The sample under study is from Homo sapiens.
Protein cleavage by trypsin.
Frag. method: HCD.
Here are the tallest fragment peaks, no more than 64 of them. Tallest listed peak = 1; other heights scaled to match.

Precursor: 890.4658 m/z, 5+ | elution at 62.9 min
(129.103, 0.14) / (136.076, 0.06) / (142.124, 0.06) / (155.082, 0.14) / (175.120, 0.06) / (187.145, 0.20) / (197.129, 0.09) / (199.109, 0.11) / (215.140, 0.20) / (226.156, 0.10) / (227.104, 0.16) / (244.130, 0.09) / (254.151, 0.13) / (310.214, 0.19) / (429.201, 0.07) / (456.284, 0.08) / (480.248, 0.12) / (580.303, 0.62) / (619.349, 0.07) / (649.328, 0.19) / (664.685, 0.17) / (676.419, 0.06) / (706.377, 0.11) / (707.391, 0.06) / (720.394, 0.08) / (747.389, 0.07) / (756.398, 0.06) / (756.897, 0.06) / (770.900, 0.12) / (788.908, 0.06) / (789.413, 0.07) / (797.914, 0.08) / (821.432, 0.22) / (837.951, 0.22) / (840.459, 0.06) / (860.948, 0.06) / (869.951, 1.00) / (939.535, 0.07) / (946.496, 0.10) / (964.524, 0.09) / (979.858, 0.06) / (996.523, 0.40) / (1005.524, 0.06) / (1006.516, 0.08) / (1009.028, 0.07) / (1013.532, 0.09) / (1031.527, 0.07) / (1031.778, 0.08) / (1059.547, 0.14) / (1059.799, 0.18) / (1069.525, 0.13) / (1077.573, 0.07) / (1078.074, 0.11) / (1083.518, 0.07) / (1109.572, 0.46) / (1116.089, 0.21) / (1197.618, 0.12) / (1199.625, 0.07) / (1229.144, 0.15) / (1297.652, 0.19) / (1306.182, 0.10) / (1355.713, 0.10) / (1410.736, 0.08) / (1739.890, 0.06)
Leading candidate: LTLVFEHVDQDLTTYLDKVPEPGVPTETIKDMM[+15.9949]FQLLR (55%); LTLVFEHVDQDLTTYLDKVPEPGVPTETIKDM[+15.9949]MFQLLR (35%)
These differ only in where the modification sits.
Peaks accounted for (first sequence):
136.076 imm(Y)
155.082 int. PG
175.120 y1+
187.145 a2+
197.129 b2-H2O+
199.109 int. PT
215.140 b2+
227.104 int. PE
244.130 int. DK
254.151 int. PGV
310.214 b3-H2O+
429.201 int. PTET
456.284 int. LDKV
480.248 int. PEPGV
580.303 y14+++
649.328 b11++
664.685 y17+++
676.419 y5+
706.377 y11++
747.389 b13-H2O++
756.398 b13++
756.897 b13++ isotope
770.900 y12++
797.914 b14-H2O++
821.432 y13++
837.951 y14-CH4SO++
840.459 b7+
860.948 y14-H2O++
869.951 y14++
939.535 b8+
964.524 y17-CH4SO++
979.858 y25+++
996.523 y17++
1005.524 y8-CH4SO+
1013.532 y26+++
1069.525 y8+
1077.573 y19-CH4SO++
1078.074 y19-CH4SO++ isotope
1109.572 y19++
1116.089 b19++
1197.618 y9+
1229.144 b21++
1297.652 b11+
1306.182 b23++
1355.713 b24++
1410.736 b12+